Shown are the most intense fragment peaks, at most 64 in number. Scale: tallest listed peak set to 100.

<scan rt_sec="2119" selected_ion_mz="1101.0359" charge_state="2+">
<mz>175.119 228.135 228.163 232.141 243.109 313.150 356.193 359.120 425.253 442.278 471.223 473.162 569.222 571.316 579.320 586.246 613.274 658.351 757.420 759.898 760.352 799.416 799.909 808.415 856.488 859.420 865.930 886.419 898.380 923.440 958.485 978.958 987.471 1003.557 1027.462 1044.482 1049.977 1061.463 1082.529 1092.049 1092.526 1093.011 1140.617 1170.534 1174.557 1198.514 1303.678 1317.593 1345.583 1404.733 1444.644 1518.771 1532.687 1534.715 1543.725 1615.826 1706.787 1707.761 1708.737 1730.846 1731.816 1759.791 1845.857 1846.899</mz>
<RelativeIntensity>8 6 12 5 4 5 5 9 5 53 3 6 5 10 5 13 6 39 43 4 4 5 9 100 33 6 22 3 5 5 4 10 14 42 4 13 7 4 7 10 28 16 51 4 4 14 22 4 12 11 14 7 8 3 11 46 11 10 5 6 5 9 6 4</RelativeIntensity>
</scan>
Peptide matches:
1. LNQDDPNTYHFVVSEPLGR, probability 99%
Modifications: none; Monoisotopic mass: 2200.0549 Da; Precursor mass error: +1.1 ppm; Backbone bonds with an ion: 17 of 18; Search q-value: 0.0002; From protein: Deoxyribonuclease-1 (DNASE1, Q4AEE3); Position in protein: 77-95; Observed mass: 2200.057 Da; Order taken from the database: P16-L17
Interpreted peaks: 175.119 (y_1 +R); 232.141 (y_2 +G); 442.278 (y_4 +PL); 571.316 (y_5 +E); 658.351 (y_6 +S); 757.420 (y_7 +V); 856.488 (y_8 +V); 1003.557 (y_9 +F); 1140.617 (y_10 +H); 1303.678 (y_11 +Y); 1404.733 (y_12 +T); 1518.771 (y_13 +N); 1615.826 (y_14 +P); 808.415 (y_14++); 1730.846 (y_15 +D); 865.930 (y_15++); 923.440 (y_16++ +D); 987.471 (y_17++ +Q); 1044.482 (y_18++ +N); 228.135 (b_2 +LN); 356.193 (b_3 +Q); 471.223 (b_4 +D); 586.246 (b_5 +D); 1061.463 (b_9); 1198.514 (b_10 +H); 1345.583 (b_11 +F); 1444.644 (b_12 +V); 1543.725 (b_13 +V); 1759.791 (b_15 +SE); 425.253 (y_4-NH3); 799.416 (y_14-H2O++); 799.909 (y_14-NH3++); 978.958 (y_17-NH3++); 569.222 (b_5-NH3); 1317.593 (a_11); 1092.526 (precursor-NH3++); 243.109 (int NQ); 313.150 (int PNT); 359.120 (int QDD); 473.162 (int NQDD); 613.274 (int PNTYH)

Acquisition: The sample material stems from Equus caballus. Experimental condition: material: spermatozoa (semen pellet). Protease: trypsin. Run on Q Exactive HF, fragmented with HCD.